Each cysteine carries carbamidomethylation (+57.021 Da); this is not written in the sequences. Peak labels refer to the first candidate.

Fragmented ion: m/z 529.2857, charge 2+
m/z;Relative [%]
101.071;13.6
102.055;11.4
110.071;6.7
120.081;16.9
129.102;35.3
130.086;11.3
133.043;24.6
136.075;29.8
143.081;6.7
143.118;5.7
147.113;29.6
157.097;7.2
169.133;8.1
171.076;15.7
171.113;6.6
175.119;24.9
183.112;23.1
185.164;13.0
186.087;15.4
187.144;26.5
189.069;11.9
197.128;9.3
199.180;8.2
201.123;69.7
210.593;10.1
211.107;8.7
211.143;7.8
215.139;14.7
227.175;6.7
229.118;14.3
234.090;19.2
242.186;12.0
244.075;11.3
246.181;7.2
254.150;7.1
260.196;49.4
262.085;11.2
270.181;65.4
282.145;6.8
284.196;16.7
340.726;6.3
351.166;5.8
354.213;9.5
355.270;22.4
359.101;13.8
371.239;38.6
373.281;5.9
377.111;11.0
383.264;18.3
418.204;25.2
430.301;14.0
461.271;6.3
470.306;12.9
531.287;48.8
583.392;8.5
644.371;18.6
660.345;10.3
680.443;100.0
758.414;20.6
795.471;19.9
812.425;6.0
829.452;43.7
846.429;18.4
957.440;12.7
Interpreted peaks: 175.119 is y1 +R, 418.204 is y3 +NE, 531.287 is y4 +L, 644.371 is y5 +I, 758.414 is y6 +N, 829.452 is y7 +A, 229.118 is b2 +EV, 812.425 is y7-NH3, 211.107 is b2-H2O, 282.145 is b3-H2O, 102.055 is a1, 201.123 is a2
Candidates, best first:
1. EVANILNER: 98%
Theoretical neutral mass: 1056.5564 Da | Precursor mass error: +0.4 ppm | Share of listed intensity explained: 25% | Bond coverage: 6 of 8 | Protein match: Nostrin-like (LOC116302873, A0A6P8IMT4) | Neutral mass: 1056.557 Da | Residues whose order the peaks leave open: E1-V2, N7-E8

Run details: Sample: Actinia fragacea. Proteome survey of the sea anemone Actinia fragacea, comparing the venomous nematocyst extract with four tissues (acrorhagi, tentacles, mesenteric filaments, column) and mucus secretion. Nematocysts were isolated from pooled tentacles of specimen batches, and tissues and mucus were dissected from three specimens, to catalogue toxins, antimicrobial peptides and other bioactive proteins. Experimental condition: material: nematocysts; extract: SDT buffer protein extract, trypsin digest. The proteins had been digested by trypsin. Instrument | Q Exactive HF.